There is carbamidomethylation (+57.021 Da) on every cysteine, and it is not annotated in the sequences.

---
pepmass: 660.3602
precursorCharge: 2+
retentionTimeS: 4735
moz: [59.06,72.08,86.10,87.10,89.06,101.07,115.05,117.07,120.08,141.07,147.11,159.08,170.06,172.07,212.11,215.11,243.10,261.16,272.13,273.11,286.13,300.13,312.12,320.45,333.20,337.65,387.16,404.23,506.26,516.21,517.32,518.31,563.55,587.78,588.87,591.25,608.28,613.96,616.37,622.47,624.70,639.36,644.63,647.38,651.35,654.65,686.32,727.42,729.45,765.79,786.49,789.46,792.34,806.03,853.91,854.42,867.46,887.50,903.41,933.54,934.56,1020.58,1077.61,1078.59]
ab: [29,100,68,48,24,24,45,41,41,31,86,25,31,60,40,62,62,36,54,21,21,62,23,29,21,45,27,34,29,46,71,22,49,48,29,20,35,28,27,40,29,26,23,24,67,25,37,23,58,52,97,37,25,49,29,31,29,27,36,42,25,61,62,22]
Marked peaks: {"y1": 147.11, "y2": 333.20, "y3": 404.23, "y4": 517.32, "y5": 616.37, "y6": 729.45, "y7": 786.49, "y8": 933.54, "y9": 1020.58, "y10": 1077.61, "b2": 115.05, "b3": 172.07, "b5": 300.13, "b6": 387.16, "b8": 591.25, "b7-H2O": 516.21, "b9-H2O": 686.32, "a5": 272.13, "precursor-H2O++": 651.35, "imm. V": 72.08, "imm. L/I": 86.10, "imm. F": 120.08}
Putative peptide: GGGAGSFGIVLAWK (fair, 65%) / GGGAGSFGIVIAWK (speculative, 35%)
Leucine and isoleucine cannot be told apart here.

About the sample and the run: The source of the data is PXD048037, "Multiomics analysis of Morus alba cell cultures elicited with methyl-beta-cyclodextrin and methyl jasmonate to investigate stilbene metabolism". The sample originates from Morus alba. The digestion used trypsin. The instrument in this experiment was 6550 iFunnel Q-TOF LC/MS; ions were fragmented by CID.